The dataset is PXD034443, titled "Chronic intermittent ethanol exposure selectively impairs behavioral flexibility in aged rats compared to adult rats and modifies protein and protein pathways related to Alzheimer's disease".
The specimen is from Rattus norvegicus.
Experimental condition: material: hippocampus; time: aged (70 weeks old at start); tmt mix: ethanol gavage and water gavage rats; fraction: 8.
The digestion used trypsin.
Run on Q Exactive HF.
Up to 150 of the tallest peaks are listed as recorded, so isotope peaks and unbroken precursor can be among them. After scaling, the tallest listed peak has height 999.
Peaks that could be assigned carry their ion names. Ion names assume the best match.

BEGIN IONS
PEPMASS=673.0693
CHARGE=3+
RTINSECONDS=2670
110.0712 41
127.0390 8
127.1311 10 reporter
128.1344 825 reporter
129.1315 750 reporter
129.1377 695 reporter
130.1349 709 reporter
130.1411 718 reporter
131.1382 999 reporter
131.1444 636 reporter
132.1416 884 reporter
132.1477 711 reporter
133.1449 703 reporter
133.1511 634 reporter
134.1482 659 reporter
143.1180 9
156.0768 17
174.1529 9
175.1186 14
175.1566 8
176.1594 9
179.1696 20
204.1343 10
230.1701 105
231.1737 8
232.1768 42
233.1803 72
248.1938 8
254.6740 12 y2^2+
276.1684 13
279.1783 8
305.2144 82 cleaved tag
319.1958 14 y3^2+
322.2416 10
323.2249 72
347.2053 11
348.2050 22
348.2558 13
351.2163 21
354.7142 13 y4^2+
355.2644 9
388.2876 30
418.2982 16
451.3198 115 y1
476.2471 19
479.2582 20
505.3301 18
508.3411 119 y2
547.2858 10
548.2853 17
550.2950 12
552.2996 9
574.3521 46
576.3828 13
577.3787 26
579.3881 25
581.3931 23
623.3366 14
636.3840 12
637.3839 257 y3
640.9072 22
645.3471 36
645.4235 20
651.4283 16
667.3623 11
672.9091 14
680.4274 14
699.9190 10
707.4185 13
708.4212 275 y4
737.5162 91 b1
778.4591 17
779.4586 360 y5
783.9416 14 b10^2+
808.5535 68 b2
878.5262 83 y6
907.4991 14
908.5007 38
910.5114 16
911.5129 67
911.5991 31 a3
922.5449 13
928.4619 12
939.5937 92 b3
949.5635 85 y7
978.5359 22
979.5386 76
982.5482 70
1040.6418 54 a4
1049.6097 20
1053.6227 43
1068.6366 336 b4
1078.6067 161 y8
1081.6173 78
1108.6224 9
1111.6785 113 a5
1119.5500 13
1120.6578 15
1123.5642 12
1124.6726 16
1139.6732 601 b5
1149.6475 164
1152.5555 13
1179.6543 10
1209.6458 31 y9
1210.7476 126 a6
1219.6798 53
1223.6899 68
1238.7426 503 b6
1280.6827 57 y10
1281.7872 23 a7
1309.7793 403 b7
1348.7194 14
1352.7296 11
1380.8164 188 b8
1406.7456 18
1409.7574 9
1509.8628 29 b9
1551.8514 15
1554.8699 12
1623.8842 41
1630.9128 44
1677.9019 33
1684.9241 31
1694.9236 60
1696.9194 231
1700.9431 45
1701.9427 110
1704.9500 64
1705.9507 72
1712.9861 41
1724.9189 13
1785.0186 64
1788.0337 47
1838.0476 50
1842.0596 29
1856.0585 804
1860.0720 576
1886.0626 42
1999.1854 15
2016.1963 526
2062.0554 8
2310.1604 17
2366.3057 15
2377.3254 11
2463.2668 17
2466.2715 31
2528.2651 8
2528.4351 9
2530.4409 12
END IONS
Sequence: [+304.2071]-K[+304.2071]AMEAVAAQ[+0.9840]GK[+304.2071], 99%
Elemental formula: C70[13C]21H156N16[15N]6O25S | Calculated monoisotopic mass: 2016.1859 Da | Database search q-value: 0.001 | Residues the ladder does not order: none